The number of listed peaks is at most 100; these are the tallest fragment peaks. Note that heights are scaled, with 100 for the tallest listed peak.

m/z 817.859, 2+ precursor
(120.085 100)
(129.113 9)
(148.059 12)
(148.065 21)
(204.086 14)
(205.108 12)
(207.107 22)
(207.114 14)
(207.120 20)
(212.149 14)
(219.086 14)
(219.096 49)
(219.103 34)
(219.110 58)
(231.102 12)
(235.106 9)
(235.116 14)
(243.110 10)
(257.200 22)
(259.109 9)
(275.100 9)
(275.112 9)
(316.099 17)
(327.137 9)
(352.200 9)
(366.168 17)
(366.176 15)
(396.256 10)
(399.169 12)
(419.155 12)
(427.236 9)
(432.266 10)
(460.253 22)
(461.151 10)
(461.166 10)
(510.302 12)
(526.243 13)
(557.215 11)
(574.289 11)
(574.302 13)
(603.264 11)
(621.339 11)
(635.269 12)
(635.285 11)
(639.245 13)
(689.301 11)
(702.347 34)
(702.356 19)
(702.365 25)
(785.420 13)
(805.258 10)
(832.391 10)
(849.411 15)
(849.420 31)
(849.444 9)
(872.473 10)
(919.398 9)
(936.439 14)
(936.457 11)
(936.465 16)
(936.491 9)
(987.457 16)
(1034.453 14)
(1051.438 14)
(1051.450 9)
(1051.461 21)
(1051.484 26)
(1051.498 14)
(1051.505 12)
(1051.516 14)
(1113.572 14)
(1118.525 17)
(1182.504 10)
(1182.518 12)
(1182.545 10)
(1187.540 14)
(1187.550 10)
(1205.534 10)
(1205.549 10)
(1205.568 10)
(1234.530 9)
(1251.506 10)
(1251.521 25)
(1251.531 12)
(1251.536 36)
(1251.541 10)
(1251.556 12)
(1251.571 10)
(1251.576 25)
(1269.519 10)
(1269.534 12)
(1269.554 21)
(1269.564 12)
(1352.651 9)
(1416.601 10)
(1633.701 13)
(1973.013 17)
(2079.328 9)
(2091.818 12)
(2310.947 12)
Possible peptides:
1. KM[Oxidation]ALNQFSDMSFAE | confident
Chemical formula: C70H107N17O24S2
Backbone bonds with an ion: 10 of 13
From protein: Pro-cathepsin H (CTSH, P09668)
Stretches of unproven order: K1-L4
Fragment annotation: 148.059 (y1+), 219.096 (y2+), 259.109 (b2-NH3+), 366.168 (y3+), 396.256 (b4-CH4SO+), 460.253 (b4+), 510.302 (b5-CH4SO+), 526.243 (b9++), 574.302 (b5+), 635.285 (b11++), 702.356 (b6+), 785.420 (b7-CH4SO+), 832.391 (b7-NH3+), 849.420 (b7+), 936.457 (b8+), 1034.453 (b9-NH3+), 1051.484 (b9+), 1118.525 (b10-CH4SO+), 1182.518 (b10+), 1205.549 (b11-CH4SO+), 1251.556 (b11-H2O+), 1269.564 (b11+), 1416.601 (b12+)

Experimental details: Derived from Homo sapiens. Data were acquired on peptides that had not been treated with a protease. The mass spectrometer was TripleTOF 5600.